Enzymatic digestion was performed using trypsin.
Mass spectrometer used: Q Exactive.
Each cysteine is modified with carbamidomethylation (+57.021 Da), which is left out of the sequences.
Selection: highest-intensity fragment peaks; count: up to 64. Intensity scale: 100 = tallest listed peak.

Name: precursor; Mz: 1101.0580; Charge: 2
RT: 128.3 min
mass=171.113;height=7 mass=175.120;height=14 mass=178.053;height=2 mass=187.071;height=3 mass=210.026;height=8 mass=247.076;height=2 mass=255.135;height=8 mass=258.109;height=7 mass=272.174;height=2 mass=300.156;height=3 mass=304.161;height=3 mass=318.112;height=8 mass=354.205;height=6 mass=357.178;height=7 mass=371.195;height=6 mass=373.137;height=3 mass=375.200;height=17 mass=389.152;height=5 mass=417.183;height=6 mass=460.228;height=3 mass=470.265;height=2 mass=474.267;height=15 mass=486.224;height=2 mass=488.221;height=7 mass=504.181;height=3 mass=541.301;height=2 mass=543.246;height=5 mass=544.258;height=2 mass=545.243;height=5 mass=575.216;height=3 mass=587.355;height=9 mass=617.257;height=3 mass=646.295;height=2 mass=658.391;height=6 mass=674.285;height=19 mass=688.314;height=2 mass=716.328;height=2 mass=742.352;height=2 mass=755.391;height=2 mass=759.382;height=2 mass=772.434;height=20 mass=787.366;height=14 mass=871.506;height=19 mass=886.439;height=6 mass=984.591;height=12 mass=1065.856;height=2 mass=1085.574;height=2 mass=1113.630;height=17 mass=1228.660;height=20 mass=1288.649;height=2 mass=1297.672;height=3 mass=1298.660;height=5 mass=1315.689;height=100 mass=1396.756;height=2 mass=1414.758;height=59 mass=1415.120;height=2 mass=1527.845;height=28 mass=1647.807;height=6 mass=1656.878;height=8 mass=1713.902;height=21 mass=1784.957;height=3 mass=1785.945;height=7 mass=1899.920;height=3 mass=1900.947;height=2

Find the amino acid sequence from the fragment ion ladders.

The precursor ion at m/z 1101.0580 carries charge 2+, so its neutral mass is 2200.101 Da.

Series: y; read from: C-terminus; start: water plus a proton (19.018):
y1 175.120: +156.102 = R
y2 304.161: +129.041 = E
y3 375.200: +71.039 = A
y4 474.267: +99.067 = V
y5 587.355: +113.088 = L/I
y6 658.391: +71.036 = A
y7 772.434: +114.043 = N
y8 871.506: +99.072 = V
y9 984.591: +113.085 = L/I
y10 1113.630: +129.039 = E
y11 1228.660: +115.030 = D
y12 1315.689: +87.029 = S
y13 1414.758: +99.069 = V
y14 1527.845: +113.087 = L/I
y15 1656.878: +129.033 = E
y16 1713.902: +57.024 = G
y17 1784.957: +71.055 = A
The whole peptide (MH+) lies 416.15 above the last y ion, matching a gap (residues unknown)

Reading the b ions from the N-terminus, with a proton (1.007) as the start:
b2 171.113: +170.106 = a gap that could be A + V, or G + L/I
b4 417.183: +246.070 = a gap that could be D + M
b5 488.221: +71.038 = A
b6 545.243: +57.022 = G
b7 674.285: +129.042 = E
b8 787.366: +113.081 = L/I
b9 886.439: +99.073 = V

What the steps support is [170.106][246.070]AGELVSDELVNALVAER; they leave the rest open. Each L may be isoleucine.

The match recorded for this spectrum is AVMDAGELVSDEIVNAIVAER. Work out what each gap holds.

170.106 Da is AV, whose residues add up to 170.106.
246.070 Da is MD, whose residues add up to 246.067.
Total: 2200.105 Da calculated, 2200.101 Da from the precursor.

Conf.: 99%
Ions assigned: b2 = 171.11, y1 = 175.12, DA internal = 187.07, MD internal = 247.08, AGE internal = 258.11, GEL internal = 300.16, y2 = 304.16, MDA internal = 318.11, AGEL internal = 371.20, DAGE internal = 373.14, y3 = 375.20, b4 = 417.18, a5 = 460.23, y4 = 474.27, b5 = 488.22, b6 = 545.24, y5 = 587.36, y6 = 658.39, b7 = 674.29, y7 = 772.43, b8 = 787.37, y8 = 871.51, b9 = 886.44, y9 = 984.59, y10 = 1113.63, y11 = 1228.66, y12-H2O = 1297.67, y12-NH3 = 1298.66, y12 = 1315.69, y13-H2O = 1396.76, y13 = 1414.76, y14 = 1527.85, y15 = 1656.88, y16 = 1713.90, y17 = 1784.96